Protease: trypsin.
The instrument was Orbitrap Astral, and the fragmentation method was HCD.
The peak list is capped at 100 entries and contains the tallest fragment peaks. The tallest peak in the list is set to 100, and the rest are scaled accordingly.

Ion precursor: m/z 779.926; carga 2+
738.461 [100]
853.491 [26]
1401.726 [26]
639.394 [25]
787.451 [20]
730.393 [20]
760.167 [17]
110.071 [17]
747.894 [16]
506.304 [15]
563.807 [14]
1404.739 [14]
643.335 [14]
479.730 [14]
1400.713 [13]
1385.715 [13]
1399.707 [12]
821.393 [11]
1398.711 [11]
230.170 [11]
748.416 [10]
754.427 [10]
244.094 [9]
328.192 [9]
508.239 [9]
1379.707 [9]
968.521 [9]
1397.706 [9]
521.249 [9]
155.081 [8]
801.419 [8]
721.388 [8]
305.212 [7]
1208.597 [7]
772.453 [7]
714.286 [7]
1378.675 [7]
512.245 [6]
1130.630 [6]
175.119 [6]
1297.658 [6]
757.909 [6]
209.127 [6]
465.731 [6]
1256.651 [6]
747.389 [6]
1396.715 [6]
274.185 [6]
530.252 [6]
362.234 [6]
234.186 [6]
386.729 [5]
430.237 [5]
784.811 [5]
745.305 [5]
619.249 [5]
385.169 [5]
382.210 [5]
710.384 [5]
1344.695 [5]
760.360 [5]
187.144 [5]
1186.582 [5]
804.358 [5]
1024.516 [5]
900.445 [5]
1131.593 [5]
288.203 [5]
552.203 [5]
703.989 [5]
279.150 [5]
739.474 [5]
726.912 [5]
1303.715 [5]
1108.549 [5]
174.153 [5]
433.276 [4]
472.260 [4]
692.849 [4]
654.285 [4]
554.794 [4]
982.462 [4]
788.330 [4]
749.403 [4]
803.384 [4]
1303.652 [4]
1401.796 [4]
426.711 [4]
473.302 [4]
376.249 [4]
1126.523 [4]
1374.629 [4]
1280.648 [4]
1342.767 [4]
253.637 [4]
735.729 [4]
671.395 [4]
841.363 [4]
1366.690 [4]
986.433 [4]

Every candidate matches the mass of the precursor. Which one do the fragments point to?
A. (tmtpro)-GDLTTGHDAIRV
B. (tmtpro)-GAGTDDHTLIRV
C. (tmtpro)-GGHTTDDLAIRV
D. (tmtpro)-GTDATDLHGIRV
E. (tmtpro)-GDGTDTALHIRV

Select B ((tmtpro)-GAGTDDHTLIRV). Matching the b and y ions to the spectrum gives 5 for A, 12 for B, 4 for C, 4 for D and 4 for E.

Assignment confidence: 99%
Fragment annotation: [(110.07, "imm. H"), (274.19, "y2"), (305.21, "whole tag"), (362.23, "b1"), (433.28, "b2"), (479.73, "b7^2"), (521.25, "b8-18^2"), (530.25, "b8^2"), (554.79, "y10-18^2"), (563.81, "y10^2"), (643.34, "b10^2"), (721.39, "b11^2"), (738.46, "y6"), (803.38, "b6-18"), (821.39, "b6"), (853.49, "y7"), (968.52, "y8")]